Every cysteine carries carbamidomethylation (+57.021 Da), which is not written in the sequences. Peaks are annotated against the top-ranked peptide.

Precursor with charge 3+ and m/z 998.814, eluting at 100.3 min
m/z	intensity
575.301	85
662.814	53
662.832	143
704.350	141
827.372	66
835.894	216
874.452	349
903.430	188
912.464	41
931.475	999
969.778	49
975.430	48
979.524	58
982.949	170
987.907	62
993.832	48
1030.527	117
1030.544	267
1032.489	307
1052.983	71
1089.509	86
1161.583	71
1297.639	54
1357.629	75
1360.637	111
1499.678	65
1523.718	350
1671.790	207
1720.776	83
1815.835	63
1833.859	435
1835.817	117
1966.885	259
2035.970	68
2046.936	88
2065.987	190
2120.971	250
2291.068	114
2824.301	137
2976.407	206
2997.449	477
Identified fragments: 575.301 y5 | 704.350 y6 | 874.452 y8 | 931.475 y9 | 1030.544 y10 | 1161.583 y11 | 662.832 y12^2+ | 2824.301 y25 | 662.814 b12^2+ | 1523.718 b14 | 835.894 b15^2+ | 1833.859 b16 | 982.949 b17^2+ | 1032.489 b18^2+ | 2120.971 b19 | 1089.509 b20^2+ | 2291.068 b21 | 827.372 b15-NH3^2+ | 1815.835 b16-H2O | 2046.936 b18-NH3
Match: GILNGDYDHLPEQAFYMVGGIEEAVEK
Conf.: 90%
Could also be: none found
Modifications: none
Elemental formula: C134H200N32O44S
Monoisotopic mass: 2993.4117 Da
Share of listed intensity explained: 63%
Neutral mass: 2993.420 Da
Stretches of unproven order: G1-I2, L3-E12, Q13-A14, E23-K27

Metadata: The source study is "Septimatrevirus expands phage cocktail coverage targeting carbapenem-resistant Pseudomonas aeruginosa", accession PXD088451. Protease used: trypsin. Recorded on timsTOF HT.